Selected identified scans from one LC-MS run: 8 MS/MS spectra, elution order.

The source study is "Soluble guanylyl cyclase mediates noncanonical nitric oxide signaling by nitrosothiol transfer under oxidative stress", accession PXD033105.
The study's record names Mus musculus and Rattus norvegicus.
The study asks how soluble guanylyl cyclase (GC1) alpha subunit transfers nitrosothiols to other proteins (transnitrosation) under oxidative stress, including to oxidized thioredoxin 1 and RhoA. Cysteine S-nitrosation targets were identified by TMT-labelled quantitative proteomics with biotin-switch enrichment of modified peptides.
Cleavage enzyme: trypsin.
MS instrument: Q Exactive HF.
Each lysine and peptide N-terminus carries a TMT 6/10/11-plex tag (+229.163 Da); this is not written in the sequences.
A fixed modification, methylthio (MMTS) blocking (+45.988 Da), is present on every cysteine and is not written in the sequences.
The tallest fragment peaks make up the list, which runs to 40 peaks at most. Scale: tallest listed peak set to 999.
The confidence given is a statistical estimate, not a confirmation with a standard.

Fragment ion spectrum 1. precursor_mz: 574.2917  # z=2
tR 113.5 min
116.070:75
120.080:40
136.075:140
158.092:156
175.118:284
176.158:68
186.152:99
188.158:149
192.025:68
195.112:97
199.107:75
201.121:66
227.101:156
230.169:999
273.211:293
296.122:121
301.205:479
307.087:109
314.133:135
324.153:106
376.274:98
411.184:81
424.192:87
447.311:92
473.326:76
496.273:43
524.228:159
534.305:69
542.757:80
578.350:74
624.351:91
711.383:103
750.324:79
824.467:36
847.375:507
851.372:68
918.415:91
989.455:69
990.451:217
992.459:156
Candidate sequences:
* APPESLCR | 99%
Intensity explained: 64%
Matched peaks:
175.118 → y1
524.228 → y4
750.324 → y6
847.375 → y7
424.192 → y7++
301.205 → b1
624.351 → b4
711.383 → b5
824.467 → b6
158.092 → y1-NH3
307.087 → y2-NH3
273.211 → a1
296.122 → int. PES-H2O
314.133 → int. PES
324.153 → int. PPE
411.184 → int. PPES
230.169 → intact tag

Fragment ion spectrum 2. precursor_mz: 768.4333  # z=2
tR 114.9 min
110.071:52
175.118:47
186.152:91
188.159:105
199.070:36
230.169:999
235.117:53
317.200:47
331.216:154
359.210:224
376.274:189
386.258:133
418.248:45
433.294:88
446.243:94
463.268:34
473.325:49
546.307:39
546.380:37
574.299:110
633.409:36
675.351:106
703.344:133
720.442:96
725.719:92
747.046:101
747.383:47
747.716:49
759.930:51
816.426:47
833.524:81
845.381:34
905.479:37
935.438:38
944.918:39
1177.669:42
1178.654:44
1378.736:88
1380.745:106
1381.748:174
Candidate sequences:
* ESQELSSLGK | 99%
Intensity explained: 61%
Matched peaks:
376.274 → y1
433.294 → y2
546.380 → y3
633.409 → y4
720.442 → y5
833.524 → y6
359.210 → b1
446.243 → b2
574.299 → b3
703.344 → b4
816.426 → b5
331.216 → a1
418.248 → a2
546.307 → a3
675.351 → a4
230.169 → intact tag

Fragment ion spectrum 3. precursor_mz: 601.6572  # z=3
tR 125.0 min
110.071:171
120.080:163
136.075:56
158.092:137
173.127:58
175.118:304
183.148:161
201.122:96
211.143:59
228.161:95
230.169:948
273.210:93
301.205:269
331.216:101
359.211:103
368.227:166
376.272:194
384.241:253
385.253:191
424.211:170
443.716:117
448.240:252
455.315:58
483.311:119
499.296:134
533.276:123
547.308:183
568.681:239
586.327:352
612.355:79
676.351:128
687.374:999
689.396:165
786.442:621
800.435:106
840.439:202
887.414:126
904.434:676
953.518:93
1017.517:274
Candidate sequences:
* AM(+15.99)VENGGLVTSNPLR | 99%
Intensity explained: 79%
Matched peaks:
175.118 → y1
385.253 → y3
499.296 → y4
586.327 → y5
687.374 → y6
786.442 → y7
301.205 → b1
448.240 → b2
547.308 → b3
676.351 → b4
904.434 → b7
1017.517 → b8
158.092 → y1-NH3
368.227 → y3-NH3
384.241 → b2-CH4SO
483.311 → b3-CH4SO
612.355 → b4-CH4SO
840.439 → b7-CH4SO
887.414 → b7-NH3
953.518 → b8-CH4SO
273.210 → a1
173.127 → int. VT-CO
183.148 → int. PL-CO
201.122 → int. VT
211.143 → int. PL
230.169 → intact tag

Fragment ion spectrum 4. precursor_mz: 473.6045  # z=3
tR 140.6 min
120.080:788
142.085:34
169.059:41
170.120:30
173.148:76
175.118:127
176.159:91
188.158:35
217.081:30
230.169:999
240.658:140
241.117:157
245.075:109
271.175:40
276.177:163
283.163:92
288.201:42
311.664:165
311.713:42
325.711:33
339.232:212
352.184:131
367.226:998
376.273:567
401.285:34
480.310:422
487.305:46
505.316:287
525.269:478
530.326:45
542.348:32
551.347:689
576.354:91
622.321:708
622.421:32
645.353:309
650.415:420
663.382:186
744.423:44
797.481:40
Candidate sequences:
* HIAVFPCK | 99%
Intensity explained: 76%
Matched peaks:
376.273 → y1
525.269 → y2
622.321 → y3
311.664 → y3++
367.226 → b1
480.310 → b2
240.658 → b2++
551.347 → b3
276.177 → b3++
650.415 → b4
325.711 → b4++
797.481 → b5
339.232 → a1
622.421 → a4
120.080 → immonium F
230.169 → intact tag

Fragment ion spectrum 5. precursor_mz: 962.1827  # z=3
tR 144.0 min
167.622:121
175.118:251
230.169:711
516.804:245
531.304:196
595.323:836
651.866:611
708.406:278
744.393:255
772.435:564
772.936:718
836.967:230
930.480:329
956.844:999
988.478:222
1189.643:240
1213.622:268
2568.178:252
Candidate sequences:
* SKEQEELLQQNQNLQEALQR | 90%
Intensity explained: 65%
Matched peaks:
175.118 → y1
744.393 → y6
1213.622 → y10
1189.643 → b6
595.323 → b6++
651.866 → b7++
708.406 → b8++
772.435 → b9++
230.169 → intact tag
772.936 → b9++ M+1

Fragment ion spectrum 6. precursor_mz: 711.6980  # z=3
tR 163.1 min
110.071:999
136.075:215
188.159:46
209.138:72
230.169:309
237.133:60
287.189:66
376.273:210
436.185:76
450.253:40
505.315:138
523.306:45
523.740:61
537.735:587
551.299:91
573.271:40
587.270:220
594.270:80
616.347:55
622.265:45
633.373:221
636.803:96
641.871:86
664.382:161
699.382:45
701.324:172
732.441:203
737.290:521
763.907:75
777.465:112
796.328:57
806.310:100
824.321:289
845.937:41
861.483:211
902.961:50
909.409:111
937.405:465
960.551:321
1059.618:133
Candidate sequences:
* GCWDSIHVVEVQEK | 99%
Intensity explained: 84%
Matched peaks:
376.273 → y1
505.315 → y2
633.373 → y3
732.441 → y4
861.483 → y5
960.551 → y6
1059.618 → y7
287.189 → b1
436.185 → b2
622.265 → b3
737.290 → b4
824.321 → b5
937.405 → b6
537.735 → b7++
587.270 → b8++
636.803 → b9++
701.324 → b10++
616.347 → y3-NH3
806.310 → b5-H2O
594.270 → a3
796.328 → a5
909.409 → a6
209.138 → int. HV-CO
237.133 → int. HV
110.071 → immonium H
230.169 → intact tag

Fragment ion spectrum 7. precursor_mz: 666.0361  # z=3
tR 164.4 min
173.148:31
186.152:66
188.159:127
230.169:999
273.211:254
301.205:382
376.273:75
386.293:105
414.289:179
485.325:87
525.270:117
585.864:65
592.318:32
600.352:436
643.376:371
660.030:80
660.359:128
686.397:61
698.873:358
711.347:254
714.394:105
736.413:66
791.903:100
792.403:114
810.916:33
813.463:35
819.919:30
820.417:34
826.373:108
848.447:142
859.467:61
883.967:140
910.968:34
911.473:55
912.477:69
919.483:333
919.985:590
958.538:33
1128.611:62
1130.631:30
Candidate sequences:
* AIADNVKDWCK | 99%
Intensity explained: 73%
Matched peaks:
376.273 → y1
525.270 → y2
711.347 → y3
826.373 → y4
592.318 → y5++
698.873 → y7++
791.903 → y9++
848.447 → y10++
301.205 → b1
414.289 → b2
485.325 → b3
600.352 → b4
714.394 → b5
813.463 → b6
585.864 → b7++
643.376 → b8++
736.413 → b9++
810.916 → b10++
273.211 → a1
386.293 → a2
686.397 → a5
660.030 → precursor-H2O+++
660.359 → precursor-NH3+++
230.169 → intact tag
792.403 → y9++ M+1

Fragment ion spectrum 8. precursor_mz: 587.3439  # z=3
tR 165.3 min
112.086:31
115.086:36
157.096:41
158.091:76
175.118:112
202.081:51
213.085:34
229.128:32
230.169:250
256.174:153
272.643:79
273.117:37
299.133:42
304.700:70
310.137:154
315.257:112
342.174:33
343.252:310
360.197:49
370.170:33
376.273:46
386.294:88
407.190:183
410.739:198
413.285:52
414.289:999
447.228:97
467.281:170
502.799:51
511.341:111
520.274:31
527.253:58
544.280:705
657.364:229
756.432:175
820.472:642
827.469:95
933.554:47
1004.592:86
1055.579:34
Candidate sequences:
* LAPPPDLAVLPSGGAR | 99%
Intensity explained: 85%
Matched peaks:
175.118 → y1
360.197 → y4
447.228 → y5
544.280 → y6
272.643 → y6++
657.364 → y7
756.432 → y8
827.469 → y9
1055.579 → y11
343.252 → b1
414.289 → b2
511.341 → b3
820.472 → b6
933.554 → b7
1004.592 → b8
158.091 → y1-NH3
229.128 → y2-NH3
527.253 → y6-NH3
315.257 → a1
386.294 → a2
202.081 → int. SGG
213.085 → int. PD
273.117 → int. SGGA
299.133 → int. PSGG
310.137 → int. PPD
370.170 → int. PSGGA
407.190 → int. PPPD
520.274 → int. PPPDL
112.086 → immonium R-NH3
230.169 → intact tag